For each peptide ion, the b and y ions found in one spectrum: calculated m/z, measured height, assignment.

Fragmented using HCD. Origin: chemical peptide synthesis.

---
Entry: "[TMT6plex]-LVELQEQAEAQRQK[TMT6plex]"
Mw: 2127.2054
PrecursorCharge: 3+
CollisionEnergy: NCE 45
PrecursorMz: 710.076
x: [330.721,343.254,376.276,394.751,430.269,442.323,504.334,530.309,571.365,594.338,658.860,660.435,684.449,722.889,779.431,788.494,812.508,843.952,859.531,893.486,941.551,988.574,1059.611,1069.609,1140.646,1187.669,1316.712,1444.771,1557.855,1686.897]
abundance: [1,66,30,1,8,40,24,2,100,3,2,3,39,2,3,3,26,2,9,2,15,6,9,5,2,7,7,5,3,1]
annotation: ["y3²⁺","b1","y1","y4²⁺","y5²⁺","b2","y2","y7²⁺","b3","y8²⁺","y9²⁺","y3","b4","y10²⁺","y11²⁺","y4","b5","y12²⁺","y5","y13²⁺","b6","y6","y7","b7","b8","y8","y9","y10","y11","y12"]

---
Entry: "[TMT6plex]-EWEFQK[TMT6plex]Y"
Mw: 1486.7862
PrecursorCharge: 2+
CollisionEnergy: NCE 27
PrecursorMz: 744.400
x: [359.213,539.339,545.292,653.863,667.398,674.335,814.466,821.403,943.509,949.462,1129.588]
abundance: [73,26,22,100,24,56,65,24,36,25,63]
annotation: ["b1","y2","b2","b6²⁺","y3","b3","y4","b4","y5","b5","y6"]

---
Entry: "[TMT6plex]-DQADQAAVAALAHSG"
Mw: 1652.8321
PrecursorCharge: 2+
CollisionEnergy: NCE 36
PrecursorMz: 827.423
x: [300.130,345.197,371.167,473.256,484.251,544.293,555.289,626.326,659.320,725.394,746.391,787.378,789.907,858.415,929.453,1028.521,1099.558,1170.595,1283.679,1354.716]
abundance: [76,24,20,13,7,15,5,5,57,1,3,33,3,48,100,44,39,43,19,15]
annotation: ["y3","b1","y4","b2","y5","b3","y6","y7","b4","y8","b13²⁺","b5","b14²⁺","b6","b7","b8","b9","b10","b11","b12"]

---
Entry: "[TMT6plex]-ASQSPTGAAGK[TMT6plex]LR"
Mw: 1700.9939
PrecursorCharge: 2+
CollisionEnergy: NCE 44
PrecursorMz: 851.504
x: [175.119,288.203,301.207,388.239,516.298,550.343,593.859,603.330,702.482,707.906,801.430,844.557,901.578,929.489,1000.526,1002.626,1099.678,1186.711,1401.801,1527.890]
abundance: [83,10,99,94,100,8,8,51,12,6,9,6,10,12,7,8,54,31,13,12]
annotation: ["y1","y2","b1","b2","b3","y9²⁺","y10²⁺","b4","y4","b11²⁺","b6","y6","y7","b8","b9","y8","y9","y10","y12","b12"]